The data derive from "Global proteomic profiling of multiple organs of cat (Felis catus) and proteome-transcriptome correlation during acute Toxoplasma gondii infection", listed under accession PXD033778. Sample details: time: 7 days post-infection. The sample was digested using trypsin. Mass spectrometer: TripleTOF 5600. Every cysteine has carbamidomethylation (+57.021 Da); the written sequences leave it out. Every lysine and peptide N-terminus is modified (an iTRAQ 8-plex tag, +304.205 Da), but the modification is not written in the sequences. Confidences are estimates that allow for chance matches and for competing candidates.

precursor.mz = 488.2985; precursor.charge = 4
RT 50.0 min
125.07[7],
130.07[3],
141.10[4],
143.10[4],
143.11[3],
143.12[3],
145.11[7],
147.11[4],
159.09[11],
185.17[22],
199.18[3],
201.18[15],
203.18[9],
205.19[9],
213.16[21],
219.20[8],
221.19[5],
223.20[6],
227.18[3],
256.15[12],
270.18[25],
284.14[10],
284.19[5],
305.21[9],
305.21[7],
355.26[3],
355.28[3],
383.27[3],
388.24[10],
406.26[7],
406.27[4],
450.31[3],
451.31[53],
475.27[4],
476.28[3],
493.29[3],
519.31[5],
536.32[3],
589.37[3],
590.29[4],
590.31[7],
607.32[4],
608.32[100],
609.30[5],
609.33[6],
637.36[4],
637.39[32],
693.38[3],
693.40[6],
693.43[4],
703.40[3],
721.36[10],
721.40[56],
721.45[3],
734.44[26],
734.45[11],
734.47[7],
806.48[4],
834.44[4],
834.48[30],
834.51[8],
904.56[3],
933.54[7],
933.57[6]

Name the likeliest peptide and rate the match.
#1 TSDLIVLGLPWK - 99%

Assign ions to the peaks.
159.09 = imm. W | 284.19 = internal LGL | 305.21 = cleaved tag | 406.26 = b_1+ | 451.31 = y_1+ | 475.27 = b_2-H2O+ | 493.29 = b_2+ | 590.31 = b_3-H2O+ | 608.32 = b_3+ | 637.39 = y_2+ | 693.40 = a_4+ | 703.40 = b_4-H2O+ | 721.40 = b_4+ | 734.45 = y_3+ | 806.48 = a_5+ | 834.48 = b_5+ | 904.56 = y_5+ | 933.54 = b_6+

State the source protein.
TAR DNA-binding protein 43 (TARDBP, A0ABI8AKF2), residues 103 to 114.

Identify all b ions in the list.
b1, b2, b3, b4, b5 and b6.

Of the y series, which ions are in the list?
y1, y2, y3 and y5.